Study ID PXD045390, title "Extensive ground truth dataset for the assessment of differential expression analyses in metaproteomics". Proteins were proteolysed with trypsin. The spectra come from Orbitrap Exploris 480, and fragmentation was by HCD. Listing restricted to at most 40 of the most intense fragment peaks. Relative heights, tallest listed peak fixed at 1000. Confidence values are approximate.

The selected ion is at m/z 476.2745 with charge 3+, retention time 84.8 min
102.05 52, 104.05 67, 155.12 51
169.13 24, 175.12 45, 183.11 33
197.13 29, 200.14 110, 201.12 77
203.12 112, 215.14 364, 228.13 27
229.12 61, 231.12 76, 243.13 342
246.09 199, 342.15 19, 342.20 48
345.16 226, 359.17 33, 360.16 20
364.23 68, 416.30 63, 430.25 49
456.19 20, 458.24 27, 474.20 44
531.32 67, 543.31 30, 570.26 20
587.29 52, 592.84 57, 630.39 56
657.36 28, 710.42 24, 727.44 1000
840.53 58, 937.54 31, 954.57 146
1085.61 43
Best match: IEVMNIPVDKIR (99%)
Modified residues: none
Formula: C63H111N17O18S
Precursor mass error: +0.2 ppm
Bond coverage: 10 of 11
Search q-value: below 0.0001
Measured neutral mass: 1425.802 Da
Residues the ladder does not order: K10-I11
Annotated peaks:
102.05 52 "imm(E)", 104.05 67 "imm(M)", 155.12 51 "?"
169.13 24 "int PV-CO", 175.12 45 "y1", 183.11 33 "?"
197.13 29 "int PV", 200.14 110 "y3-NH3++", 201.12 77 "int EV-CO"
203.12 112 "int VM-CO", 215.14 364 "a2", 228.13 27 "int NI"
229.12 61 "int EV", 231.12 76 "int VM", 243.13 342 "b2"
246.09 199 "int MN", 342.15 19 "int EVM-H2O", 342.20 48 "b3"
345.16 226 "int VMN", 359.17 33 "int MNI", 360.16 20 "int EVM"
364.23 68 "y6++", 416.30 63 "y3", 430.25 49 "?"
456.19 20 "?", 458.24 27 "int VMNI", 474.20 44 "int EVMN"
531.32 67 "y4", 543.31 30 "y9++", 570.26 20 "b5-NH3"
587.29 52 "b5", 592.84 57 "y10++", 630.39 56 "y5"
657.36 28 "y11++", 710.42 24 "y6-NH3", 727.44 1000 "y6"
840.53 58 "y7", 937.54 31 "y8-NH3", 954.57 146 "y8"
1085.61 43 "y9"